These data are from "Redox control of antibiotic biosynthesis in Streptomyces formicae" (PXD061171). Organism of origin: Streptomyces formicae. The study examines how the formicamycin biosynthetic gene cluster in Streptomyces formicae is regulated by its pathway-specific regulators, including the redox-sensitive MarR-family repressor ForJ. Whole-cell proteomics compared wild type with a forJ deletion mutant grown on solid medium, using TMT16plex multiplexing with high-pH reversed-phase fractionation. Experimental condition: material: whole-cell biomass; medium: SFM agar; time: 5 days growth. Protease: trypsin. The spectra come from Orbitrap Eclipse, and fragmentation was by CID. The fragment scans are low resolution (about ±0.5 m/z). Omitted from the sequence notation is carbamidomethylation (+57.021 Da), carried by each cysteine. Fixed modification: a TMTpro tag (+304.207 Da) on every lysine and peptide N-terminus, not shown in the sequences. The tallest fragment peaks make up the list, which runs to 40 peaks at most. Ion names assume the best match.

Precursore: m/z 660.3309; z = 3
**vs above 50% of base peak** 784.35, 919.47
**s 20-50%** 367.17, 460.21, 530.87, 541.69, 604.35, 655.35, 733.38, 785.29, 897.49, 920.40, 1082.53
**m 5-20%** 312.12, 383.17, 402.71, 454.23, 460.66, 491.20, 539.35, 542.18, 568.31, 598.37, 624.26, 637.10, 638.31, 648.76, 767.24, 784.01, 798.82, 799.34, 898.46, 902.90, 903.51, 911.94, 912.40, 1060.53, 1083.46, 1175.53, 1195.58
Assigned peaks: 312.12 y2 +HR, 383.17 y3 +A, 454.23 y4 +A, 568.31 y5 +N, 655.35 y6 +S, 784.35 y7 +E, 897.49 y8 +L, 1060.53 y9 +Y, 530.87 y9++, 1175.53 y10 +D, 624.26 y11++ +A, 491.20 b2 +DA, 604.35 b3 +I, 733.38 b4 +E, 367.17 b4++, 402.71 b5++ +A, 919.47 b6 +D, 460.21 b6++, 1082.53 b7 +Y, 541.69 b7++, 1195.58 b8 +L, 598.37 b8++, 798.82 b12++, 902.90 b14++ +AH, 638.31 y6-NH3, 767.24 y7-NH3, 785.29 y7 13C, 898.46 y8 13C, 920.40 b6 13C, 1083.46 b7 13C
Putative IDs: {"DAIEADYLESNAAHR": "near certain"}
Modified residues: only the fixed ones; Molecular formula: C78[13C]7H132N22[15N]2O30; Precursor mass error: -0.4 ppm; Explained intensity: 88%; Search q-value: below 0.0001; Source protein: Tyrosine specific protein phosphatases domain-containing protein (KY5_7145c, A0A291QL24); Location: 180-194; Species: Streptomyces formicae; Neutral mass: 1977.971 Da; Order taken from the database: D1-A2